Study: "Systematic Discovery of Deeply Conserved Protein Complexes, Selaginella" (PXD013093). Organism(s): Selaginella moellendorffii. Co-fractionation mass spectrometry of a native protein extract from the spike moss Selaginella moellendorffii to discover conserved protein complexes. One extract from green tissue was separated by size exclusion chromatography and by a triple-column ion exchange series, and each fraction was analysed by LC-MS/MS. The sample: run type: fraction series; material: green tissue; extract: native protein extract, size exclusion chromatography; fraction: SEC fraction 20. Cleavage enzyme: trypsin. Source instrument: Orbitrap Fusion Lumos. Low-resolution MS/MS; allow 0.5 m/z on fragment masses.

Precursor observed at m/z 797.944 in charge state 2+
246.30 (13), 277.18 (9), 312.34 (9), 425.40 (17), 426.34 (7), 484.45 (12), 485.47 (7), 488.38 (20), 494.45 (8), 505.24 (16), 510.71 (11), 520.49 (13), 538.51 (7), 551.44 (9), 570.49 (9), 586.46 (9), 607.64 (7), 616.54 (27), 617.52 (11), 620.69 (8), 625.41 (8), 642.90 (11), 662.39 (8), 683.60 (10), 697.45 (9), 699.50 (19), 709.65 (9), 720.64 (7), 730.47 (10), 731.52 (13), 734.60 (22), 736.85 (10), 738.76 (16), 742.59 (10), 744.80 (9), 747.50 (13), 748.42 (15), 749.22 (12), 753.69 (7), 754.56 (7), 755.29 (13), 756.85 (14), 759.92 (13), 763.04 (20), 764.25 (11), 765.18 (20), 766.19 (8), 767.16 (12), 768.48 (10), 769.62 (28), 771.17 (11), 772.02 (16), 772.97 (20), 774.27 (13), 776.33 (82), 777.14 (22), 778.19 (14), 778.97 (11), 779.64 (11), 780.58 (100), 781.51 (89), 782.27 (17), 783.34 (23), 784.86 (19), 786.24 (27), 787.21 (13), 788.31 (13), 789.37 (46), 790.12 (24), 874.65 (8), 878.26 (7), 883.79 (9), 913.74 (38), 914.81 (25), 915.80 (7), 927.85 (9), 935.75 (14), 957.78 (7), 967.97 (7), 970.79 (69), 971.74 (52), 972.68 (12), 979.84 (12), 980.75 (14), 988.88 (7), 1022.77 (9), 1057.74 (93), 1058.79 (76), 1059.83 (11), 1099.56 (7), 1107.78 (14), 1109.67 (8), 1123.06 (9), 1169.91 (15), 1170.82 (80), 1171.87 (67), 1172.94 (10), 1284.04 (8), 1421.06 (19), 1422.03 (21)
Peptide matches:
#1 TPLIISGPAEKPTDR: 99%
Mods: none | Calculated monoisotopic mass: 1593.8726 Da | Explained intensity: 38% | Residues the ladder does not order: T1-L3, A9-E10, P12-D14
Explained peaks:
312.34 → b3+
425.40 → b4+
488.38 → y4+
520.49 → b5-H2O+
538.51 → b5+
607.64 → b6-H2O+
616.54 → y5+
617.52 → y5+ isotope
779.64 → b8+
789.37 → parent-H2O++
913.74 → y8+
914.81 → y8+ isotope
970.79 → y9+
971.74 → y9+ isotope
979.84 → b10+
1057.74 → y10+
1058.79 → y10+ isotope
1107.78 → b11+
1170.82 → y11+
1171.87 → y11+ isotope
1421.06 → b14+
1422.03 → b14+ isotope